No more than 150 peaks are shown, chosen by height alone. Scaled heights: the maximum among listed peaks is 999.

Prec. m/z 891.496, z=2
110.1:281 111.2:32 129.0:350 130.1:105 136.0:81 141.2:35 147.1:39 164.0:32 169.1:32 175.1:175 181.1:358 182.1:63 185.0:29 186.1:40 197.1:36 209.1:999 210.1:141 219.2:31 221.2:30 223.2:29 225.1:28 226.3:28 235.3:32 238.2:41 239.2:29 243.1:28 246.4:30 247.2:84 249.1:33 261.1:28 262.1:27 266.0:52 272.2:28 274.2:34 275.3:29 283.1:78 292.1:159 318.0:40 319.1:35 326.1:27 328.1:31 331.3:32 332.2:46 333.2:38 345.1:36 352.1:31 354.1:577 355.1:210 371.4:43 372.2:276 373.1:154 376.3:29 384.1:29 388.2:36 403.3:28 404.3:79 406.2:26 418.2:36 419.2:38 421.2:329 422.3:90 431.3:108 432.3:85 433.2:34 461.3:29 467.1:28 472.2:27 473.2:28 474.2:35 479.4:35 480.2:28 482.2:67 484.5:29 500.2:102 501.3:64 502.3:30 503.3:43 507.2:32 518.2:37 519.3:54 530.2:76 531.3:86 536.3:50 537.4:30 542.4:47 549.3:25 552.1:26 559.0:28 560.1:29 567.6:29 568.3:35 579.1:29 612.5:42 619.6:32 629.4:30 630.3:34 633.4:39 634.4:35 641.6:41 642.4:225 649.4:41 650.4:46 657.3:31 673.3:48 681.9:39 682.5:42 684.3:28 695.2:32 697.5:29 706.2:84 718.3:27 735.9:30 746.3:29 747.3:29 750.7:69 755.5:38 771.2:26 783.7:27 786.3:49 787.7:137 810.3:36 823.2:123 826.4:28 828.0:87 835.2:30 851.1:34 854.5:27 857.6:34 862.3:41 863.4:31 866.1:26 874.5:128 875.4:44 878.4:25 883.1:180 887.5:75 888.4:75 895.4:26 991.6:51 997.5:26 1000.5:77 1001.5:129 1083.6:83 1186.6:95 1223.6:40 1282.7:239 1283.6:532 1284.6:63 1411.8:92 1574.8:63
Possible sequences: {"HAYKPK[+57.0215]LTHIDFVR": "likely, 70%"}
Assigned peaks: 209.1 (b2), 354.1 (b3-H2O), 181.1 (a2), 421.2 (y3), 372.2 (b3), 1282.7 (y10), 175.1 (y1), 787.7 (y12++), 823.2 (y13++), 500.2 (b4), 422.3 (y3 iso1), 706.2 (y11++), 136.0 (imm. Y), 1000.5 (y8), 887.5 (y7), 482.2 (b4-H2O), 536.3 (y4), 786.3 (y6), 649.4 (y5), 518.2 (y4-H2O), 274.2 (y2), 895.4 (b7)

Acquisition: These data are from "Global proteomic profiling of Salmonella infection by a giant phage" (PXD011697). Taxonomy: Salmonella phage SPN3US. Conditions of this sample: material: cells; medium: M9CA medium with glucose. The proteins were cleaved with trypsin. Acquired on Orbitrap Fusion Lumos. The fragment scans are low resolution (about ±0.5 m/z).